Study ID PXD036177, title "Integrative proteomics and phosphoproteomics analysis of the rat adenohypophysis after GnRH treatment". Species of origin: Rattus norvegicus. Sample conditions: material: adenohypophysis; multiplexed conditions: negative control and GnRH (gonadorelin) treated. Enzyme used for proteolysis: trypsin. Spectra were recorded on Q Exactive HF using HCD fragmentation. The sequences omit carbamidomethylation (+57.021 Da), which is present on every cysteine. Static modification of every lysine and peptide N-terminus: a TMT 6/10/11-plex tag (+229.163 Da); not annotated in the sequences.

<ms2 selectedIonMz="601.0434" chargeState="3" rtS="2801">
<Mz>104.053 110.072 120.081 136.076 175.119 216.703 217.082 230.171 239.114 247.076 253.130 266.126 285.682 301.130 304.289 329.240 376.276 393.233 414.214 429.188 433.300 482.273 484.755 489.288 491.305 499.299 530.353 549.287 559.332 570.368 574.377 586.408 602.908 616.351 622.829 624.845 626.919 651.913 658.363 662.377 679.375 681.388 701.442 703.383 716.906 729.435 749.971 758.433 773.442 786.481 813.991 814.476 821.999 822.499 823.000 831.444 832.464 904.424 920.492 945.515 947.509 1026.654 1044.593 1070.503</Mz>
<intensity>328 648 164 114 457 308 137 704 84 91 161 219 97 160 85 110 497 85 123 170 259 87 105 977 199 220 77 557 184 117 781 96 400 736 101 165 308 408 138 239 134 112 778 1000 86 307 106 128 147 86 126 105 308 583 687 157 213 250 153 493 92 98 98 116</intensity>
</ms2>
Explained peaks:
120.08 immonium F
175.12 y1
230.17 intact tag
482.27 y4-NH3
499.30 y4
549.29 b3
570.37 y8++
626.92 y9++
651.91 b8++
662.38 b4
749.97 b10++
813.99 b11++
814.48 b6-H2O
832.46 b6
1026.65 y7
Proposed peptide: GFDILGIKPVQR (prob. 0.99)
PTMs: only the fixed ones
Elemental formula: C78[13C]8H143N19[15N]2O20
Precursor mass error: +3.1 ppm
Intensity explained: 23%
From protein: Arginine--tRNA ligase, cytoplasmic (Rars1, P40329)
Protein's organism: Rattus norvegicus
Precursor neutral mass: 1800.108 Da
Stretches of unproven order: G1-D3, I7-K8, P9-V10
Probably mixed in: VTEGLTDVILYHQPDDK, 4+, precursor 601.08. Ions: y1 376.28, y2 491.31, b3 559.33, b4 616.35, y4 703.38, b5 729.44, y5 831.44, b7 945.52